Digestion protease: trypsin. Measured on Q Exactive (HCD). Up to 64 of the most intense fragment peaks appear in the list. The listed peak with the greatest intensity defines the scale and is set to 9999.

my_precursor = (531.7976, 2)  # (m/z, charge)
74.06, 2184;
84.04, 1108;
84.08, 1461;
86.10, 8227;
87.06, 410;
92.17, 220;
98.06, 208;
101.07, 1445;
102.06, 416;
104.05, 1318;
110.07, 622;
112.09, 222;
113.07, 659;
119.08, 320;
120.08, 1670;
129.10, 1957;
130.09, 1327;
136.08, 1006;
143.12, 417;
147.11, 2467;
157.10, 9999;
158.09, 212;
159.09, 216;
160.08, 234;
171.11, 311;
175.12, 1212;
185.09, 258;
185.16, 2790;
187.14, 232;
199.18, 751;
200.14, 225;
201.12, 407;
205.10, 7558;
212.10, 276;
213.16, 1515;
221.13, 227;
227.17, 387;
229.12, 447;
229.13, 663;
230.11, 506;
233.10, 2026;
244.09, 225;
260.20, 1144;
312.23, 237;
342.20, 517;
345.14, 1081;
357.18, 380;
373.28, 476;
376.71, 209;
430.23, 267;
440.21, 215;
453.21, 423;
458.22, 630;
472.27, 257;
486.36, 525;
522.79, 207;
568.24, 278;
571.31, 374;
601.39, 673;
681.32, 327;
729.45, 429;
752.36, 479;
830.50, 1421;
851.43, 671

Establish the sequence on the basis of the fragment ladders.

In neutral form, the 2+ precursor at m/z 531.7976 has a mass of 1061.581 Da.

y ladder from the C-terminus, baseline water + proton = 19.018:
y1 147.11: +128.09 = K
y2 260.20: +113.09 = L/I
y3 373.28: +113.08 = L/I
y4 486.36: +113.08 = L/I
y5 601.39: +115.03 = D
y6 729.45: +128.06 = Q
y7 830.50: +101.05 = T
What remains between the final y ion and the whole peptide (MH+)? 232.09 = a gap (could be M + T, in either order)

That gives <232.09>TQDLLLK; these steps do not settle the rest. L is written for L/I.

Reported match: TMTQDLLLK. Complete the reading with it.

232.09 Da is TM, whose residues add up to 232.088.
Whole peptide: calculated 1061.579 Da, measured 1061.581.

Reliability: 99%
Peak identities: y(1) +K = 147.11 | y(2) +L = 260.20 | y(3) +L = 373.28 | y(4) +L = 486.36 | y(5) +D = 601.39 | y(6) +Q = 729.45 | y(7) +T = 830.50 | b(2) +TM = 233.10 | y(1)-H2O = 129.10 | y(1)-NH3 = 130.09 | y(8)-H2O²⁺ = 472.27 | a(1) = 74.06 | a(2) = 205.10 | precursor-H2O²⁺ = 522.79 | internal LL-CO = 199.18 | internal DL-CO = 201.12 | internal TQ-H2O = 212.10 | internal LL = 227.17 | internal DL = 229.12 | internal TQ = 230.11 | internal QD = 244.09 | internal DLL = 342.20 | internal TQD = 345.14 | internal QDL = 357.18 | internal TQDL = 458.22 | imm(Q-NH3) = 84.04 | imm(K-NH3) = 84.08 | imm(L/I) = 86.10 | imm(Q) = 101.07 | imm(M) = 104.05